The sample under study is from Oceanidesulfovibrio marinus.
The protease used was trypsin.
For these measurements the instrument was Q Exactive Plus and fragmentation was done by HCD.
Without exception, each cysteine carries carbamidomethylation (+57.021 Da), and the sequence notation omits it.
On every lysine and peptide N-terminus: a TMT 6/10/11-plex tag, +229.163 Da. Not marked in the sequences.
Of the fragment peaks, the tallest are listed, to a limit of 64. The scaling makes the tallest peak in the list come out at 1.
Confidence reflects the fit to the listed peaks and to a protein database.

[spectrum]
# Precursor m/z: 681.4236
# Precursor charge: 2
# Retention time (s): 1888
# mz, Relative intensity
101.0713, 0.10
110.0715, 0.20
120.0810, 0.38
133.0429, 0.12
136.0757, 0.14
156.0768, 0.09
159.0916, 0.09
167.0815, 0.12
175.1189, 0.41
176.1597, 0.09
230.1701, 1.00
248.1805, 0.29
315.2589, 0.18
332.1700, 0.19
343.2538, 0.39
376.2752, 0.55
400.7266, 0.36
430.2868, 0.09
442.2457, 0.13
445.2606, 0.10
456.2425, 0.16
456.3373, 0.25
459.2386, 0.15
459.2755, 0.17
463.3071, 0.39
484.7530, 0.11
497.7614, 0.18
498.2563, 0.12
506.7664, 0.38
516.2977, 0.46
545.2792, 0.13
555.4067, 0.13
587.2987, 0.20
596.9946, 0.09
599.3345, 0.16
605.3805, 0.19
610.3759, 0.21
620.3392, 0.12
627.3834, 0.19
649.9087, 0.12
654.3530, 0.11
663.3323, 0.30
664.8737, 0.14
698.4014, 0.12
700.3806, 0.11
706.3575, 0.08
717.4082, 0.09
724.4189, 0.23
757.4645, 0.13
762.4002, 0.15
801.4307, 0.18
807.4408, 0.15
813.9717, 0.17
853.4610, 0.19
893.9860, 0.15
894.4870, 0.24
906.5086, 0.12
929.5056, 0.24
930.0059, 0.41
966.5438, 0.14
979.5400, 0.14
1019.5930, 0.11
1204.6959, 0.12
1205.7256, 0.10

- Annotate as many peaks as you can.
  376.2752 y1 +K | 605.3805 y3 +TQ | 807.4408 y5 +SD | 906.5086 y6 +V | 1019.5930 y7 +I | 343.2538 b1 +L | 456.3373 b2 +I | 555.4067 b3 +V | 757.4645 b5 +SD | 315.2589 a1 | 101.0713 Q immonium | 230.1701 whole tag

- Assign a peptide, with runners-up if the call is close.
  LIVSDTQK
Confidence: 0.98
Could also be: none

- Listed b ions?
  b1, b2, b3 and b5.